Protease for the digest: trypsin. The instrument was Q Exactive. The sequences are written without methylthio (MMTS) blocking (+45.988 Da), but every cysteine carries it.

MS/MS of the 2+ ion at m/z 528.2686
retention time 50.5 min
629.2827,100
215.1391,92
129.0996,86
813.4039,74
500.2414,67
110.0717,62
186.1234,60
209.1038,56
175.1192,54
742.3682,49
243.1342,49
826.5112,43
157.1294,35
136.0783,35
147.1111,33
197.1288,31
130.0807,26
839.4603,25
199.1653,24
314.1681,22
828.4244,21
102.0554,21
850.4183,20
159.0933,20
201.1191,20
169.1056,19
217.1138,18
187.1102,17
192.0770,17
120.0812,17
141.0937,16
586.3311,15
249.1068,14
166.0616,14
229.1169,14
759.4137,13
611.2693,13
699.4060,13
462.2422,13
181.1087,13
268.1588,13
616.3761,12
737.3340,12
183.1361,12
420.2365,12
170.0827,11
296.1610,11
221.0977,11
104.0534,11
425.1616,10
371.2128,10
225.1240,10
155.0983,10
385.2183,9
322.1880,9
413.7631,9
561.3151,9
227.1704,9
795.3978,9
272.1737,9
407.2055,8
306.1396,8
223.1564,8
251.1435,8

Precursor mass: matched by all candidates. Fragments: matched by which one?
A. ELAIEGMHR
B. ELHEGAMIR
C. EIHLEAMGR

Option A.

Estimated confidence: 0.99
Fragment ions: {"102.0554": "a1", "104.0534": "imm M", "110.0717": "imm H", "175.1192": "y1", "215.1391": "a2", "225.1240": "b2-H2O", "243.1342": "b2", "296.1610": "b3-H2O", "306.1396": "y5-H2O 2+", "314.1681": "b3", "407.2055": "y7 2+", "500.2414": "y4", "611.2693": "y5-H2O", "629.2827": "y5", "742.3682": "y6", "795.3978": "y7-H2O", "813.4039": "y7"}